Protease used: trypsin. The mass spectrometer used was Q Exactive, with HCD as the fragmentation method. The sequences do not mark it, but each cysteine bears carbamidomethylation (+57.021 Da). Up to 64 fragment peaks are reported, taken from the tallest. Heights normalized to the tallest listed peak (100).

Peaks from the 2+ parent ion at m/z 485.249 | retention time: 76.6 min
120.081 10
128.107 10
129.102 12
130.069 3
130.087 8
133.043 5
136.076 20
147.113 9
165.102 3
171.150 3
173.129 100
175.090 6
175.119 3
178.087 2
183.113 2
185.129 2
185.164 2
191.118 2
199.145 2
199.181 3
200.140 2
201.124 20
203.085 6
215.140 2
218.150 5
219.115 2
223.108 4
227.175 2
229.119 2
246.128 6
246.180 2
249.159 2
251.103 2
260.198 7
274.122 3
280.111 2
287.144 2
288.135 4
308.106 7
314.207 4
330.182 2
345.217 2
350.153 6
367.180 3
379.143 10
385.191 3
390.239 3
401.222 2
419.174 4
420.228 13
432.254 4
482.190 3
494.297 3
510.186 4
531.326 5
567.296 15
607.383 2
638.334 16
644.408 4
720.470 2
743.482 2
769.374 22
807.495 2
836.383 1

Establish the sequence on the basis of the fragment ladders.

Converting the precursor at m/z 485.249 (2+) to neutral mass gives 968.483 Da.

y series (read from the C-terminus; start 19.018, water plus a proton):
y1 147.113: +128.095 = K
y2 260.198: +113.085 = L/I
y3 420.228: +160.030 = C(+57.02)
y4 567.296: +147.068 = F
y5 638.334: +71.038 = A
y6 769.374: +131.040 = M
How far from the last y ion to MH+? 200.12 = a mass that would fit L/I + S, or T + V

What the steps support is [gap 200.12]MAFCLK; they leave the rest open. L stands for leucine or isoleucine, which have the same mass.

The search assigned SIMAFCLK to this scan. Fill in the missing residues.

SI accounts for the 200.12 gap (calc. 200.116).
Calculated mass 968.482 Da; observed 968.483 Da.

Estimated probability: 99%
Peak assignments:
m/z 120.081: F immonium
m/z 129.102: y1-H2O
m/z 130.087: y1-NH3
m/z 133.043: C(cam) immonium
m/z 147.113: y1
m/z 173.129: a2
m/z 175.090: int MA-CO
m/z 183.113: b2-H2O
m/z 191.118: int AF-CO
m/z 201.124: b2
m/z 203.085: int MA
m/z 219.115: int AF
m/z 246.128: int CL-CO
m/z 260.198: y2
m/z 274.122: int CL
m/z 280.111: int FC-CO
m/z 308.106: int FC
m/z 350.153: int MAF
m/z 379.143: int AFC
m/z 385.191: y6^2
m/z 420.228: y3
m/z 510.186: int MAFC
m/z 567.296: y4
m/z 638.334: y5
m/z 769.374: y6